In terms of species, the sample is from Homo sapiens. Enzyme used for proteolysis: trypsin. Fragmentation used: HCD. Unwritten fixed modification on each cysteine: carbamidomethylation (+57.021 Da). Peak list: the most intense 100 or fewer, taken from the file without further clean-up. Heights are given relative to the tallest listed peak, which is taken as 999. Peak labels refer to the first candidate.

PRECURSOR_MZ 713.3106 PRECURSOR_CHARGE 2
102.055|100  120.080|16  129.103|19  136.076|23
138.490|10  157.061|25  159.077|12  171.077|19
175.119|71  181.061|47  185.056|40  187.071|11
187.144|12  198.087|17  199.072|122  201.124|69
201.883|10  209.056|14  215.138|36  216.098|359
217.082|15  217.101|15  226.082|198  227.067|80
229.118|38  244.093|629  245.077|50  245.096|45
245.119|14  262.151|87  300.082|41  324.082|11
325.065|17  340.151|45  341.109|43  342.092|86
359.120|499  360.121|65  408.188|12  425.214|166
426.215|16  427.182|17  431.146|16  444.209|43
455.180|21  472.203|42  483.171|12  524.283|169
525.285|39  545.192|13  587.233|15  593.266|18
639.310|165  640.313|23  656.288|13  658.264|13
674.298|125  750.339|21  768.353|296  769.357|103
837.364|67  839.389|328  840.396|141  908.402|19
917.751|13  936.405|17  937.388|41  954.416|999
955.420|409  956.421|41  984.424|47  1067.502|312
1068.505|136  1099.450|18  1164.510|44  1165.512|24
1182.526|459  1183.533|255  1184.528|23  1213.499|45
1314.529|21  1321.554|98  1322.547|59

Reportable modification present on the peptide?
Yes; deamidation on N5.

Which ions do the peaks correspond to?
Imm-E	102.055
Imm-Y	136.076
int N(+0.98)A-CO	159.077
y1	175.119
int N(+0.98)A	187.071
int DL-CO	201.124
a2	216.098
int ED-CO	217.082
a2 M+1	217.101
b2-H2O	226.082
b2-NH3	227.067
int DL	229.118
b2	244.093
int ED	245.077
b2 M+1	245.096
y2	262.151
b3-H2O	341.109
b3-NH3	342.092
b3	359.120
b3 M+1	360.121
y3-NH3	408.188
y3	425.214
y3 M+1	426.215
a4	444.209
b4-NH3	455.180
b4	472.203
y4	524.283
y4 M+1	525.285
b5	587.233
y5	639.310
y5 M+1	640.313
y11++	656.288
b6	658.264
y6-H2O	750.339
y6	768.353
y6 M+1	769.357
y7	839.389
y7 M+1	840.396
y8-H2O	936.405
y8-NH3	937.388
y8	954.416
y8 M+1	955.420
y8 M+2	956.421
y9	1067.502
y9 M+1	1068.505
y10-H2O	1164.510
y10-H2O M+1	1165.512
y10	1182.526
y10 M+1	1183.533
y10 M+2	1184.528

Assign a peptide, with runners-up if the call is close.
NEDLN(+0.98)AEDVYSR
Confidence: 99%

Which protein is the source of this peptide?
Lanosterol 14-alpha demethylase (CYP51A1, Q16850), residues 128 to 139.

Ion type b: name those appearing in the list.
b2, b3, b4, b5 and b6.

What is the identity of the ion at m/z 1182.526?
m/z 1182.526 is assigned as y10, that is, the last 10 residues (DLNAEDVYSR), charge 1+.